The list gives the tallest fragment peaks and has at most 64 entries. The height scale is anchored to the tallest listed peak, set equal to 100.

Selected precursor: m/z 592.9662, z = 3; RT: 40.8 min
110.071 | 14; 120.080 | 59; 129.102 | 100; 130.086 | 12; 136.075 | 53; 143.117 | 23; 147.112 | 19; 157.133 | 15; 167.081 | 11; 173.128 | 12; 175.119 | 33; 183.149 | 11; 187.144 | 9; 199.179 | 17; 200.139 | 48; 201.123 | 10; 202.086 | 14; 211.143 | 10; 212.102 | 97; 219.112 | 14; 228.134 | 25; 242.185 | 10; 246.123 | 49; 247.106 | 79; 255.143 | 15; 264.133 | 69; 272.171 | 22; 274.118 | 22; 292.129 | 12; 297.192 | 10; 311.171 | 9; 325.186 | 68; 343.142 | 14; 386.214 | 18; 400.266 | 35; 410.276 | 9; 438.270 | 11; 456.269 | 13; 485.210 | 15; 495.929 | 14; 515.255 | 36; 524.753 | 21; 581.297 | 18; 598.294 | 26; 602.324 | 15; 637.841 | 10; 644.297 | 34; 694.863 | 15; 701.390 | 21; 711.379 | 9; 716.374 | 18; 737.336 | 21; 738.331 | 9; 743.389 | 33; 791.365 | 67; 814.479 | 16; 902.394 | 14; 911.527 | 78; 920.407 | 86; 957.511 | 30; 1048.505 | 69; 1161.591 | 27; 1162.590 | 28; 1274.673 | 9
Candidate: QYPNIIKEFEENPR
Estimated confidence: almost certain, 99%
Modifications: none | Theoretical neutral mass: 1775.8842 Da | Intensity explained: 60% | Bonds covered: 12 of 13 | Residues the ladder does not order: Q1-Y2
Marked peaks:
110.071 | 14 ?; 120.080 | 59 Imm-F; 129.102 | 100 ?; 130.086 | 12 ?; 136.075 | 53 Imm-Y; 143.117 | 23 ?; 147.112 | 19 ?; 157.133 | 15 ?; 167.081 | 11 ?; 173.128 | 12 ?; 175.119 | 33 y1; 183.149 | 11 ?; 187.144 | 9 ?; 199.179 | 17 ?; 200.139 | 48 int NI-CO; 201.123 | 10 ?; 202.086 | 14 ?; 211.143 | 10 ?; 212.102 | 97 int PN; 219.112 | 14 ?; 228.134 | 25 int NI; 242.185 | 10 int IK; 246.123 | 49 ?; 247.106 | 79 ?; 255.143 | 15 y2-NH3; 264.133 | 69 a2; 272.171 | 22 y2; 274.118 | 22 b2-H2O; 292.129 | 12 b2; 297.192 | 10 ?; 311.171 | 9 ?; 325.186 | 68 int PNI; 343.142 | 14 ?; 386.214 | 18 y3; 400.266 | 35 ?; 410.276 | 9 ?; 438.270 | 11 int PNII; 456.269 | 13 ?; 485.210 | 15 b4-H2O; 495.929 | 14 y12³⁺; 515.255 | 36 y4; 524.753 | 21 y8²⁺; 581.297 | 18 y9²⁺; 598.294 | 26 b5-H2O; 602.324 | 15 ?; 637.841 | 10 y10²⁺; 644.297 | 34 y5; 694.863 | 15 y11²⁺; 701.390 | 21 ?; 711.379 | 9 b6-H2O; 716.374 | 18 ?; 737.336 | 21 ?; 738.331 | 9 ?; 743.389 | 33 y12²⁺; 791.365 | 67 y6; 814.479 | 16 ?; 902.394 | 14 y7-H2O; 911.527 | 78 ?; 920.407 | 86 y7; 957.511 | 30 ?; 1048.505 | 69 y8; 1161.591 | 27 y9; 1162.590 | 28 y9 13C; 1274.673 | 9 y10

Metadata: The peptides come from proteins digested with trypsin. Fragmentation by HCD; spectra measured on Orbitrap Exploris 480.